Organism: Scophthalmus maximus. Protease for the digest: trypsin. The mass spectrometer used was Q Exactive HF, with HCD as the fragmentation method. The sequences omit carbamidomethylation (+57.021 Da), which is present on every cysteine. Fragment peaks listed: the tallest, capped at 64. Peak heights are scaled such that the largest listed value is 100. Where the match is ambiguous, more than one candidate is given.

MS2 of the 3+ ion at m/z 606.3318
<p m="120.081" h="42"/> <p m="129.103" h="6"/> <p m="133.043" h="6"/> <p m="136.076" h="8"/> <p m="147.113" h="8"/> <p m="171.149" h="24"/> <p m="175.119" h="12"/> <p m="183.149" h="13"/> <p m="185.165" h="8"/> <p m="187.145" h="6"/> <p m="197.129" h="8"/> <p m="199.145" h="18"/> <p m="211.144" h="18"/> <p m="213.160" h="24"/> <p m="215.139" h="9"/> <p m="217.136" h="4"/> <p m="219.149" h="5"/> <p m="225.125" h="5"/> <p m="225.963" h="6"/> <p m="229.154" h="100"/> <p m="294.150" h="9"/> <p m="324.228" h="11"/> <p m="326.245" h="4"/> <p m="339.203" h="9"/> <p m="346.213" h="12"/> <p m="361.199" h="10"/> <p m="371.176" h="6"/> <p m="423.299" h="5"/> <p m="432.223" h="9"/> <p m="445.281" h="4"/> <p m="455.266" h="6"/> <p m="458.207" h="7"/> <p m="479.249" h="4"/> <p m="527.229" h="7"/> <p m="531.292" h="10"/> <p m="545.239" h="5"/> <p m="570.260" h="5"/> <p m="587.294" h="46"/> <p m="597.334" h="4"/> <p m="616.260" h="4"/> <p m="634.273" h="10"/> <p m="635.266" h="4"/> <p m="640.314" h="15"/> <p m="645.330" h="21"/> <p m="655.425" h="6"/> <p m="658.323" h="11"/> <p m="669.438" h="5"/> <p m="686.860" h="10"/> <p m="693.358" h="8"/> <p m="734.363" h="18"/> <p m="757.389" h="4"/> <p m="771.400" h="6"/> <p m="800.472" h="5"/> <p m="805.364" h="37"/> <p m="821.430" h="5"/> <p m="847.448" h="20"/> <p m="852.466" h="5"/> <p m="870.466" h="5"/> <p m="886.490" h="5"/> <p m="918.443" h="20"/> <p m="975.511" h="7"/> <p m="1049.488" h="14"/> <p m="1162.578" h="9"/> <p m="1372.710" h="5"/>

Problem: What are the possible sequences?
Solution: VVFVPLLMLCNVQER
Chance of being right: 0.99

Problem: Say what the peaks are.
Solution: immonium F = 120.081, immonium C(cam) = 133.043, a2 = 171.149, y1 = 175.119, b2 = 199.145, int(PLL) = 324.228, b3 = 346.213, int(VPLL) = 423.299, y3 = 432.223, b4 = 445.281, y4 = 531.292, y5 = 645.330, b6 = 655.425, y11 2+ = 686.860, y6 = 805.364, y7 = 918.443, y8 = 1049.488, y9 = 1162.578, y11 = 1372.710
Likely also present: ELEDFPLQLFPEWR, 3+, precursor 606.97. Ions: y2 = 361.199, y4 = 587.294, b5 = 634.273, y5 = 734.363, y6 = 847.448, y7 = 975.511